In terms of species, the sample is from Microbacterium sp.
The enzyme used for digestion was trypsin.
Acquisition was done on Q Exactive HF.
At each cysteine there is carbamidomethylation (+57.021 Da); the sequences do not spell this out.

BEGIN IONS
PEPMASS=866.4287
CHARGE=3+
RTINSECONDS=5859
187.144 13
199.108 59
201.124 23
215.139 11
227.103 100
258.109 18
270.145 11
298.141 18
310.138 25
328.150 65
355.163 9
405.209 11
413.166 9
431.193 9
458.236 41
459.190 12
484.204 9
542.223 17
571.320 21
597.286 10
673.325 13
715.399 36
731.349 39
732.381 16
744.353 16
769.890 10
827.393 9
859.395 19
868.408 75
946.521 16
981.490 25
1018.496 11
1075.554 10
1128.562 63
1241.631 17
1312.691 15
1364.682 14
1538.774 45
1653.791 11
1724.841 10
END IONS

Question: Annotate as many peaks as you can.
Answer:
  458.236 y4
  571.320 y5 +L
  731.349 y6 +C
  868.408 y7 +H
  981.490 y8 +I
  1128.562 y9 +F
  1241.631 y10 +I
  1312.691 y11 +A
  1538.774 y13 +PE
  769.890 y13^2
  1653.791 y14 +D
  827.393 y14^2
  1724.841 y15 +A
  201.124 b2 +VT
  187.144 internal TL-CO
  199.108 internal TP
  215.139 internal TL
  227.103 internal PE
  298.141 internal PEA
  310.138 internal TPE-H2O
  328.150 internal TPE
  413.166 internal ADPE
  459.190 internal PETM
  673.325 internal PETMTL

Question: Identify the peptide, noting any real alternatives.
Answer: VTPETMTLADPEAIFIHCLPADR 99%

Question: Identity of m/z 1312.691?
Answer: The annotation at m/z 1312.691 is y11, which stands for the last 11 residues (AIFIHCLPADR), charge 1+.

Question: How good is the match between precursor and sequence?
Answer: We calculate m/z 866.4295, so the error is -0.9 ppm.